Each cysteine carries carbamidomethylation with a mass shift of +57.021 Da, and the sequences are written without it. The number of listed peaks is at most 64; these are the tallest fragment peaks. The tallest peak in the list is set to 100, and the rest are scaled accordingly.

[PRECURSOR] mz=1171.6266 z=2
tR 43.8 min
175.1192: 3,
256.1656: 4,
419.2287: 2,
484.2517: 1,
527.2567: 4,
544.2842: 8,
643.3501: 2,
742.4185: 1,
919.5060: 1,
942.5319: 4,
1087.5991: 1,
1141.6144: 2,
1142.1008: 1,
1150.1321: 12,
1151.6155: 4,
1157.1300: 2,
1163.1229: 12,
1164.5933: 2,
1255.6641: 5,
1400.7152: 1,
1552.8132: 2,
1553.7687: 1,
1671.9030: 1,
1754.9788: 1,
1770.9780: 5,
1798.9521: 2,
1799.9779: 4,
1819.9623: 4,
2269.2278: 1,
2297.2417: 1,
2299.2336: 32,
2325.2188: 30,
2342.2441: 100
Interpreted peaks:
mz,ion
175.1192,y1 +R
544.2842,y5
643.3501,y6 +V
742.4185,y7 +V
942.5319,y9 +SI
1255.6641,y12 +PSE
256.1656,b2 +(+43.01)-IV
419.2287,b3 +Y
1087.5991,b10
1400.7152,b13 +PSE
1798.9521,b17
527.2567,y5-NH3
1552.8132,y15-NH3
1819.9623,y18-NH3
1770.9780,a17
1163.1229,precursor-NH3++
2342.2441,precursor
Proposed sequence: (+43.01)-IVYSPVAGTRPSESIVVPGNTR, probability 0.40 or none of these, probability 0.60
Observed mass: 2341.239 Da

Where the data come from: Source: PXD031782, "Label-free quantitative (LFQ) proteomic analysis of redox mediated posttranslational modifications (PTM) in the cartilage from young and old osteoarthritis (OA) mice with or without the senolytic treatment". The sample was prepared from Mus musculus. The sample: strain: C57BL/6; material: knee joint cartilage; health: osteoarthritis (anterior cruciate ligament transection). Peptides were produced with trypsin as the protease. The instrument was Q Exactive HF.